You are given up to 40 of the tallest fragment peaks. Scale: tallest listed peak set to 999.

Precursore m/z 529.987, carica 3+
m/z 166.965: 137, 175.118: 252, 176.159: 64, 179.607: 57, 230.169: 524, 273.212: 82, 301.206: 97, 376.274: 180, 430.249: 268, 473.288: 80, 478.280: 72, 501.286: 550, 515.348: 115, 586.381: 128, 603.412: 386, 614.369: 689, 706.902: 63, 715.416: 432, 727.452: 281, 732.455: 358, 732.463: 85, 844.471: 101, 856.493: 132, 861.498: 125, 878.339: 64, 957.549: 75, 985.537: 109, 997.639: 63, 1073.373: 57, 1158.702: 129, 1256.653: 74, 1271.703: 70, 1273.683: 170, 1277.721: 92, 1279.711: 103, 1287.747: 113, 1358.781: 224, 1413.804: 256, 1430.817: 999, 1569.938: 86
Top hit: (+229.16)-AEALLEEAK(+229.16)R
Reliability: confident
PTMs: a TMT 6/10/11-plex tag on the N-terminus and a TMT 6/10/11-plex tag on K9 | Chemical formula: C64[13C]8H124N16[15N]2O21 | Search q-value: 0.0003 | Protein match: Laminin subunit beta-1 (LAMB1, A0A8C0PGS7) | Protein's organism: Canis lupus | Observed mass: 1586.939 Da | Order not fixed by the main ion series: A8-K9
Peak identities:
175.118: y1
230.169: tag ion
273.212: a1
301.206: b1
430.249: b2
473.288: a3
501.286: b3
515.348: y2-17
586.381: y3-17
603.412: y3
614.369: b4
727.452: b5
732.455: y4
844.471: y5-17
856.493: b6
861.498: y5
957.549: y6-17
985.537: b7
1158.702: y8
1287.747: y9

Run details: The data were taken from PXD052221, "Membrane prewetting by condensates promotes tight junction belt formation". Source species: Canis lupus familiaris. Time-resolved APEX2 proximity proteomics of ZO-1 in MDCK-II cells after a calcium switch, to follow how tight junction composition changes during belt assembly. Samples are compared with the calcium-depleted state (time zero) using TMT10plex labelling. The enzyme used for digestion was trypsin. Mass spectrometer: Orbitrap Fusion Lumos.